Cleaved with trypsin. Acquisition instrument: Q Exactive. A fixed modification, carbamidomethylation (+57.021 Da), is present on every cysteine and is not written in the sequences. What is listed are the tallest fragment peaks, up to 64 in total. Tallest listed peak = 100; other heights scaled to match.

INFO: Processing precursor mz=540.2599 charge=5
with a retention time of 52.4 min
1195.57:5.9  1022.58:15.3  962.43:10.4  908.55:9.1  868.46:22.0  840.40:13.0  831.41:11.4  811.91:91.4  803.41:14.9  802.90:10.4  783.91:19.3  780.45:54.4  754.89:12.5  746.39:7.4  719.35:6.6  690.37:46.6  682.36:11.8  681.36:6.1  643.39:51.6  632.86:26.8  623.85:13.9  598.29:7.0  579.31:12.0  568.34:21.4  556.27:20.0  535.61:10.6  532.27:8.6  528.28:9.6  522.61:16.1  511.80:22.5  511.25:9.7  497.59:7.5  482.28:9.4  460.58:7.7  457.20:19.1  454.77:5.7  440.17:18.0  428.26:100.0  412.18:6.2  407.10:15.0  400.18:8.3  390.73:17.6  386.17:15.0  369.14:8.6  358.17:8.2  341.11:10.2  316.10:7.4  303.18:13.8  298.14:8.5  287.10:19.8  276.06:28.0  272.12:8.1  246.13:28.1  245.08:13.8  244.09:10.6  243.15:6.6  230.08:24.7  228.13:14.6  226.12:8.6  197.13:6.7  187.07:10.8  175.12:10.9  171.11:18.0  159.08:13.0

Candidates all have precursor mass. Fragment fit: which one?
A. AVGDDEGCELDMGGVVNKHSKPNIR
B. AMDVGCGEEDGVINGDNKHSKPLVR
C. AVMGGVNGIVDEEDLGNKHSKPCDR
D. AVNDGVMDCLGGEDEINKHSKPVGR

D, that is, AVNDGVMDCLGGEDEINKHSKPVGR. Matched ions (b and y): 3 for A, 1 for B, 2 for C and 22 for D.

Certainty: 99%
Peaks accounted for: internal-GE-CO 159.08 | b2 171.11 | y1 175.12 | internal-GE 187.07 | internal-PV 197.13 | internal-IN 228.13 | internal-ND 230.08 | internal-NK 243.15 | internal-GGE 244.09 | internal-ED 245.08 | internal-DGV 272.12 | internal-DC 276.06 | internal-NDG 287.10 | internal-VNDG 386.17 | y7^2 390.73 | b4 400.18 | internal-MDC 407.10 | y4 428.26 | b5-NH3 440.17 | y8^2 454.77 | b5 457.20 | y12^3 460.58 | y9^2 511.80 | y14^3 522.61 | a6 528.28 | b6 556.27 | y10^2 568.34 | y16^3 579.31 | y11-H2O^2 623.85 | y11^2 632.86 | y6 643.39 | y12-H2O^2 681.36 | y12^2 690.37 | y13-NH3^2 746.39 | y13^2 754.89 | y7 780.45 | y15-H2O^2 802.90 | y15-H2O^2 iso1 803.41 | y15^2 811.91 | y16^2 868.46 | y8 908.55 | y9 1022.58